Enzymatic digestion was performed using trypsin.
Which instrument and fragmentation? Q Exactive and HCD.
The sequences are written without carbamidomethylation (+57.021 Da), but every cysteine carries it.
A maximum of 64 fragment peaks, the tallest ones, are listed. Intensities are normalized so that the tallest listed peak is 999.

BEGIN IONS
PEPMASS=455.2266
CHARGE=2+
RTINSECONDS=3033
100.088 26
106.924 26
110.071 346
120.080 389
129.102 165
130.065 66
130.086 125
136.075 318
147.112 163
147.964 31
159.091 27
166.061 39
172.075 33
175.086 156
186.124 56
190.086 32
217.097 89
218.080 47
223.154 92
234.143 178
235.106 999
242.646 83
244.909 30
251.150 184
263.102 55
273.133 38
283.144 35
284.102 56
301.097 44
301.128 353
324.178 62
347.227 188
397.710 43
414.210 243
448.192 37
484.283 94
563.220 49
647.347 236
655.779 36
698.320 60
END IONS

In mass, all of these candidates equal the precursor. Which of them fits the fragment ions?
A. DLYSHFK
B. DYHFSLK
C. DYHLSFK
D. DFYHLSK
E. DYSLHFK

(D)

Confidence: 99%
Peak labels: 235.106 = a(2) | 120.080 = imm. F | 301.128 = YH internal | 110.071 = imm. H | 136.075 = imm. Y | 414.210 = YHL internal | 647.347 = y(5) | 347.227 = y(3) | 251.150 = HL internal | 234.143 = y(2) | 129.102 = y(1)-H2O | 147.112 = y(1) | 130.086 = y(1)-NH3 | 484.283 = y(4) | 223.154 = HL-CO internal | 242.646 = y(4) 2+ | 324.178 = y(5) 2+ | 263.102 = b(2) | 563.220 = b(4) | 397.710 = y(6) 2+ | 273.133 = YH-CO internal | 448.192 = FYH internal